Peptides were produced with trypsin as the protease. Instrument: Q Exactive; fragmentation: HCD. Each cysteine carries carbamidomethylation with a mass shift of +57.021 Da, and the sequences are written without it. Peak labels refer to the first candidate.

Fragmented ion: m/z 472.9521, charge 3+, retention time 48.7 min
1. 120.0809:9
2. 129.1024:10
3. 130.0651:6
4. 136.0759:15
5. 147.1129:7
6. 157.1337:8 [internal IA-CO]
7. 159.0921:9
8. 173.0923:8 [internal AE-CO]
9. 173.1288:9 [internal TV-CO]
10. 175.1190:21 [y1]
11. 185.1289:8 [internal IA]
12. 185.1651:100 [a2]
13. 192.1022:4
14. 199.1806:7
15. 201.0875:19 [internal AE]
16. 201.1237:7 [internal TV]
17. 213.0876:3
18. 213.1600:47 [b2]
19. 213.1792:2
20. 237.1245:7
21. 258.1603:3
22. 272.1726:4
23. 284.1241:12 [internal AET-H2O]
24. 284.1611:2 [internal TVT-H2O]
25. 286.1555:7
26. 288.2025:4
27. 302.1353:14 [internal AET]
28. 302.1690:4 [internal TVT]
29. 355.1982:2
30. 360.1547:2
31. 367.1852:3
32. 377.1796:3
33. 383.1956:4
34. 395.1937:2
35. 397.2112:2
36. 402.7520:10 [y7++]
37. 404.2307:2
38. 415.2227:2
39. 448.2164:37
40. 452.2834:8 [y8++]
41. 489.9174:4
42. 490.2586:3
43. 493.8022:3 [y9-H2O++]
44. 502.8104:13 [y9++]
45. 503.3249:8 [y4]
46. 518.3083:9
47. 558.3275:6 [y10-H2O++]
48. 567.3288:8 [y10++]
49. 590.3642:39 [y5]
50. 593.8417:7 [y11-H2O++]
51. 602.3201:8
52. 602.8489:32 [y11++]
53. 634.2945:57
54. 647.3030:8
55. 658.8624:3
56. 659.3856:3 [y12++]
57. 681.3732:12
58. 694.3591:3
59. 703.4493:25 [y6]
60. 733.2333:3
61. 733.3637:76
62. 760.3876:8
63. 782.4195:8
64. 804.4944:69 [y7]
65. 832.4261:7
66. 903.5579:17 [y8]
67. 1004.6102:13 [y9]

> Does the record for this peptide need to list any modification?
No, nothing to report.

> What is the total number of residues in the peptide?
Residues: 13.

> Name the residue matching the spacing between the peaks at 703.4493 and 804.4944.
Gap 101.0451: threonine (T), residue mass 101.0477.

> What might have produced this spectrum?
VIAETVTISSLKR
Match probability: 99%

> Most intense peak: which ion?
m/z: 185.1651 | Ion: a2 | Description: the first 2 residues (VI), charge 1+, minus CO